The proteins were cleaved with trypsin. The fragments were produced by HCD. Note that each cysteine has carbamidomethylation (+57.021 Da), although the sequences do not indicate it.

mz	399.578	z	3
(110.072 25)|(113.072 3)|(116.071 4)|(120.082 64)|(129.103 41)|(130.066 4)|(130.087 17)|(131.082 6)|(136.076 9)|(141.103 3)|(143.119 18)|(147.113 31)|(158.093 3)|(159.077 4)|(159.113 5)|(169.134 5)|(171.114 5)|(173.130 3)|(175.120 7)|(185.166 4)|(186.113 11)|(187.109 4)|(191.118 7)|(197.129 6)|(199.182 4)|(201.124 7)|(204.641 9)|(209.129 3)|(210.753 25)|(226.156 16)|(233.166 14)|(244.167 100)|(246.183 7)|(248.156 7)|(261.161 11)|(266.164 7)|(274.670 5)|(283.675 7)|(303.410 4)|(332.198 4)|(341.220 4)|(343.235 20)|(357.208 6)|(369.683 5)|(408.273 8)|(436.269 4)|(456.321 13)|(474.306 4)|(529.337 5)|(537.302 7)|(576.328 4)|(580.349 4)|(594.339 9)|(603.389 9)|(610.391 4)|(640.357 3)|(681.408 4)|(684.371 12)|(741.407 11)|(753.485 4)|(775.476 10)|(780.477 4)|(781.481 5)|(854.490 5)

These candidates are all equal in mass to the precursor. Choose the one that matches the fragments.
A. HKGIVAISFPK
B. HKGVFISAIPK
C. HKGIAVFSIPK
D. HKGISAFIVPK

D, that is, HKGISAFIVPK. The number of matched b and y ions is 4 for A, 4 for B, 4 for C and 10 for D.

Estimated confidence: firm, 99%
Annotation:
244.167	y2
120.082	Imm-F
129.103	y1-H2O
147.113	y1
110.072	Imm-H
343.235	y3
143.119	GI-CO internal
130.087	y1-NH3
226.156	y2-H2O
233.166	FI-CO internal
456.321	y4
741.407	b7
261.161	FI internal
594.339	b6
603.389	y5
408.273	a4
201.124	IS internal
266.164	b2
131.082	SA-CO internal
197.129	VP internal
854.490	b8
171.114	GI internal
169.134	VP-CO internal
576.328	b6-H2O
436.269	b4
332.198	AFI internal
159.077	SA internal
173.130	IS-CO internal